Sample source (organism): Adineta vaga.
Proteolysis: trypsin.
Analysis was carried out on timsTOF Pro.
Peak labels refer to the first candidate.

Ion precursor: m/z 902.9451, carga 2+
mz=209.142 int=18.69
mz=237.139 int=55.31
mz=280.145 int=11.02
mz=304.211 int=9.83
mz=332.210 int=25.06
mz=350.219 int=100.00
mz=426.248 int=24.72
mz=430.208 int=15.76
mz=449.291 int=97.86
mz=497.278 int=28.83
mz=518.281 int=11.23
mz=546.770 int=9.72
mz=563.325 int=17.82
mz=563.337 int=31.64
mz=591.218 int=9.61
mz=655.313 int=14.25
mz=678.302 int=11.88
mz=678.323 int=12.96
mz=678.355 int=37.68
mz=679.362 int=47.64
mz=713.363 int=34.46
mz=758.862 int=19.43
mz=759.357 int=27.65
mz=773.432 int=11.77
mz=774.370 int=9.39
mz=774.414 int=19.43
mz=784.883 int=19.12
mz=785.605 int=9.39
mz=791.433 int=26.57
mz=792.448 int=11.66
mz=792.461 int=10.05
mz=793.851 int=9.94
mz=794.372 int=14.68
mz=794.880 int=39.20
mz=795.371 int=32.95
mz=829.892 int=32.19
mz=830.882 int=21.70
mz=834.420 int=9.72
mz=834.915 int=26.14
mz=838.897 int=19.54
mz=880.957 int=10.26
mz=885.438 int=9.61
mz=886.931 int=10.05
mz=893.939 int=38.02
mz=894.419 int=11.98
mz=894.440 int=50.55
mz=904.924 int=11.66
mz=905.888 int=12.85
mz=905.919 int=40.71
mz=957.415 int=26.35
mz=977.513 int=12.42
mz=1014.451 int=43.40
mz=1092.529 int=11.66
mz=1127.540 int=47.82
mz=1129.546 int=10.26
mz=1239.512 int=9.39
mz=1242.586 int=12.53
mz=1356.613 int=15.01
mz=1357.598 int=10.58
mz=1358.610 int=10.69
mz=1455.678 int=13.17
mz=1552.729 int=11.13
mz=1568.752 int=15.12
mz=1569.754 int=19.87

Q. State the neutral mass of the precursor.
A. Multiplying (m/z − 1.00728) by 2 gives a neutral mass of 1803.876 Da.

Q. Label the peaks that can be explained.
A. 426.25 -> y4 | 497.28 -> y5 +A | 713.36 -> y7 +SE | 957.42 -> y9 +ED | 1014.45 -> y10 +G | 1127.54 -> y11 +L | 1356.61 -> y13 +ND | 1455.68 -> y14 +V | 1568.75 -> y15 +I | 784.88 -> y15^2 | 834.42 -> y16^2 +V | 237.14 -> b2 +HV | 350.22 -> b3 +I | 449.29 -> b4 +V | 563.33 -> b5 +N | 678.36 -> b6 +D | 791.43 -> b7 +L | 977.51 -> b9 +GE | 1092.53 -> b10 +D | 546.77 -> b10^2 | 758.86 -> b14^2 | 794.37 -> b15^2 +A | 829.89 -> b16^2 +A | 332.21 -> b3-H2O | 773.43 -> b7-H2O | 774.41 -> b7-NH3 | 1569.75 -> b15-H2O | 209.14 -> a2 | 893.94 -> p-H2O^2 | 894.44 -> p-NH3^2

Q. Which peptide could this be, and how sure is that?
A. HVIVNDLGEDSEAHAAK 99%